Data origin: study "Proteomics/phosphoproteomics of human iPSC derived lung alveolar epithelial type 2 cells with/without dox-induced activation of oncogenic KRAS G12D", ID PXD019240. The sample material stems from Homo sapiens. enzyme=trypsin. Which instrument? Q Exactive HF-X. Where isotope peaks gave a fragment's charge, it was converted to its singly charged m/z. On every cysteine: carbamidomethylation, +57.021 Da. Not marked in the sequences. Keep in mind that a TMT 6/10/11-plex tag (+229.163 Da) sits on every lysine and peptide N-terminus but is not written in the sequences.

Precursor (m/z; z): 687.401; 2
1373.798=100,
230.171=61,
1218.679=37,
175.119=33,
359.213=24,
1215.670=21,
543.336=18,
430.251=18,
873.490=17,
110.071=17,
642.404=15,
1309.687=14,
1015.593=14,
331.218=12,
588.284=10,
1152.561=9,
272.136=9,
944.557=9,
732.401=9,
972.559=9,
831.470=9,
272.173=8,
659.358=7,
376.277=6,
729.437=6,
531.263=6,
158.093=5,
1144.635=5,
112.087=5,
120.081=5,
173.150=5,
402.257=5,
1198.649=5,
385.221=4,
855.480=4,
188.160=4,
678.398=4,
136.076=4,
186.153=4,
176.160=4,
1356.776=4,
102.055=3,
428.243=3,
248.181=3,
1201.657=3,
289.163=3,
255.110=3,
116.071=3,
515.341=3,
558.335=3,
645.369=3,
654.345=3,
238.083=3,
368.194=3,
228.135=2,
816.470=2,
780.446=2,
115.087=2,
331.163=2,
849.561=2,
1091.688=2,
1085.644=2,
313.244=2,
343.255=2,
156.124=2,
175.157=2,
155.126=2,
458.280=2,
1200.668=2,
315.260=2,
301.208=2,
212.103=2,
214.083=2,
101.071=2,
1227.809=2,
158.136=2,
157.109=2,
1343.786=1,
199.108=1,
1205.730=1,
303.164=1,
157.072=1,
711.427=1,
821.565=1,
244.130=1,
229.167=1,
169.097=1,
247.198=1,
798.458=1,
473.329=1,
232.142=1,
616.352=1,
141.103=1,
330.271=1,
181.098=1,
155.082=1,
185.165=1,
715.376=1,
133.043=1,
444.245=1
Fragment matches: y1 175.119; y2 289.163; y5 558.335; y6 645.369; y7 732.401; y8 831.470; y9 944.557; y10 1015.593; b1 359.213; b2 430.251; b3 543.336; b4 642.404; b5 729.437; b6 816.470; b7 873.490; b8 972.559; b9 1085.644; y1-H2O 157.109; y1-NH3 158.093; y2-NH3 272.136; y3-NH3 385.221; y7-NH3 715.376; b5-H2O 711.427; b6-H2O 798.458; b7-H2O 855.480; a1 331.218; a2 402.257; a3 515.341; precursor-H2O++ 678.398; precursor 1373.798; internal SGV 244.130; internal VSSG 331.163; Imm-E 102.055; Imm-R-NH3 112.087; cleaved tag 230.171
Possible identities:
#1 EALVSSGVLNR - confident
Monoisotopic mass: 1372.7877 Da
Cleavages seen: 10 of 10
Taxon: Homo sapiens
Precursor neutral mass: 1372.787 Da
Order taken from the database: none